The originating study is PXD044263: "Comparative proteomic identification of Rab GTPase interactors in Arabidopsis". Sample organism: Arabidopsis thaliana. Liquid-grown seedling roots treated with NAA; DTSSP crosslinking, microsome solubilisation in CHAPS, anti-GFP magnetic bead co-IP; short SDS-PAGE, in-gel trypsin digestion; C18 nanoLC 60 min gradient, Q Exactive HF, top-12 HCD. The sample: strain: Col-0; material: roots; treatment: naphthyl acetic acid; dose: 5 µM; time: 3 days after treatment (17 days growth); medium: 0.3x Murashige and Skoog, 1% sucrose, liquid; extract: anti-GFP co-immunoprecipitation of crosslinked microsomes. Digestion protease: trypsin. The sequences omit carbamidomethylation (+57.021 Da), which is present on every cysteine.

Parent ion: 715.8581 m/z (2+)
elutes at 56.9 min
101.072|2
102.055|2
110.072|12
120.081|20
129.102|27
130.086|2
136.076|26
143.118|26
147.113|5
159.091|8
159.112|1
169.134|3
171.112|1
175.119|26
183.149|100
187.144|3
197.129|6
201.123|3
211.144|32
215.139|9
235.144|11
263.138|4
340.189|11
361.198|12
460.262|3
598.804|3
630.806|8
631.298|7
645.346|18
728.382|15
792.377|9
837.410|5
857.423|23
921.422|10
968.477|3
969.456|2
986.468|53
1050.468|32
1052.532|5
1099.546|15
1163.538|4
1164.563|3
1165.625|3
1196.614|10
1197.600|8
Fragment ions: 986.47 (y8-CH4SO); 1050.47 (y8); 175.12 (y1); 143.12 (a2); 857.42 (y7-CH4SO); 645.35 (y5); 1099.55 (y9-CH4SO); 728.38 (y6-CH4SO); 361.20 (y2); 340.19 (internal-PIE); 921.42 (y7); 792.38 (y6); 159.09 (imm W); 630.81 (y10++); 1163.54 (y9); 598.80 (y10-CH4SO++); 460.26 (y3); 102.06 (imm E); 101.07 (imm Q); 171.11 (b2)
Peptide: GIPIEEM[Oxidation]GQVWR
How sure: firm
Formula: C63H99N17O19S; Theoretical neutral mass: 1429.7024 Da; Matched intensity: 47%; Bond coverage: 9 of 11; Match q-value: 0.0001; Protein match: Sugar transport protein 1 (STP1, P23586); Organism: Arabidopsis thaliana; Measured neutral mass: 1429.702 Da